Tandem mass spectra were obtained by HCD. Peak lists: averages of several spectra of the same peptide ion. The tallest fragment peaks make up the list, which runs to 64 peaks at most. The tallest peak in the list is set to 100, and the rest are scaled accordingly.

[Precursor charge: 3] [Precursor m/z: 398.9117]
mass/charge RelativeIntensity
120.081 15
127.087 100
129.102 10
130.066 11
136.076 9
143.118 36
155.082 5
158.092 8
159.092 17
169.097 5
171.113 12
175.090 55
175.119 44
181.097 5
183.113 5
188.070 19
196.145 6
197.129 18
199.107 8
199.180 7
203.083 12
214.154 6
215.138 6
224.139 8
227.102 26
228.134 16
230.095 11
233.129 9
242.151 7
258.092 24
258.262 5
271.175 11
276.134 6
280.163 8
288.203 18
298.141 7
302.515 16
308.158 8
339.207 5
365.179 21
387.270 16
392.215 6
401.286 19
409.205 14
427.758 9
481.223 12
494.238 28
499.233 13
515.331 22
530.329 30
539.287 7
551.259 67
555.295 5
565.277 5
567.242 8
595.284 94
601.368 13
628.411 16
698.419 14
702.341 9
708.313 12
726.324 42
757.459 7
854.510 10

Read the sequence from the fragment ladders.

Charge 3+ and m/z 398.9117 put the neutral mass of the precursor at 1193.713 Da.

The y series is read from the C-terminus and starts from water plus a proton (19.018):
y1 175.119: +156.101 = R
y2 288.203: +113.084 = L/I
y3 387.270: +99.067 = V
y4 515.331: +128.061 = Q
y5 628.411: +113.080 = L/I
y6 757.459: +129.048 = E
y7 854.510: +97.051 = P
Mass difference, last y ion to MH+: 340.21 = unidentified residues

b series | from N-terminus | start H+ (1.007):
b2 171.113: +170.106 = a gap, perhaps A + V, or G + L/I
b3 228.134: +57.021 = G

Across the two ladders, b 228.134 to the complement of y 854.510: 113.08 = L/I

That gives <gap 170.106>GLPELQVLR; these steps do not settle the rest. Each L may be isoleucine.

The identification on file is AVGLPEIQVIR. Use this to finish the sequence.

170.106: AV, 170.106 by calculation
Peptide mass: 1193.713 Da (calculated).

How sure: very strong, 99%
Peaks accounted for: 175.119 -> y1, 288.203 -> y2, 387.270 -> y3, 515.331 -> y4, 628.411 -> y5, 757.459 -> y6, 854.510 -> y7, 427.758 -> y7²⁺, 171.113 -> b2, 228.134 -> b3, 158.092 -> y1-NH3, 271.175 -> y2-NH3, 143.118 -> a2